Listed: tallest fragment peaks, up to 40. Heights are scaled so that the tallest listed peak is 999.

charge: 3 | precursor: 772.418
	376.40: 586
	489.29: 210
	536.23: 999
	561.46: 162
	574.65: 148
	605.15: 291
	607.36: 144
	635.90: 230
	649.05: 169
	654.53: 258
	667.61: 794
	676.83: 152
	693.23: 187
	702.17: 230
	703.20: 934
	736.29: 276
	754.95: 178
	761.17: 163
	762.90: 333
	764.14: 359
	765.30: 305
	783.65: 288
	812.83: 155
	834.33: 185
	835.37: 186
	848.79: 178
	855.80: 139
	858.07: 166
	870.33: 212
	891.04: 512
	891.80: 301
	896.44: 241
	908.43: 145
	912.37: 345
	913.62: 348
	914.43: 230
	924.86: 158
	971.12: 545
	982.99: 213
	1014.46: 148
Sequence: (tmt)-VLLVESNYDAAFDLC(cam)K(tmt) (very high)
Modifications: a TMT 6/10/11-plex tag on the N-terminus, carbamidomethylation on C15 and a TMT 6/10/11-plex tag on K16 | Molecular formula: C99[13C]8H169N21[15N]2O31S | Backbone bonds with an ion: 8 of 15 | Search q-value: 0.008
Fragment ions: 376.40 y(1), 536.23 y(2), 574.65 b(8)²⁺, 654.53 b(4), 667.61 b(10)²⁺, 703.20 b(11)²⁺, 783.65 b(5), 834.33 b(13)²⁺

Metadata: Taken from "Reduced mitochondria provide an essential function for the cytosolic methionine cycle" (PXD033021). The sample comes from Paratrimastix pyriformis. Sample conditions: material: cells; tmt channels: differential centrifugation subcellular fractions (LOPIT). Digest: trypsin. The instrument in this experiment was Orbitrap Fusion; ions were fragmented by CID. The fragment scans are low resolution (about ±0.5 m/z).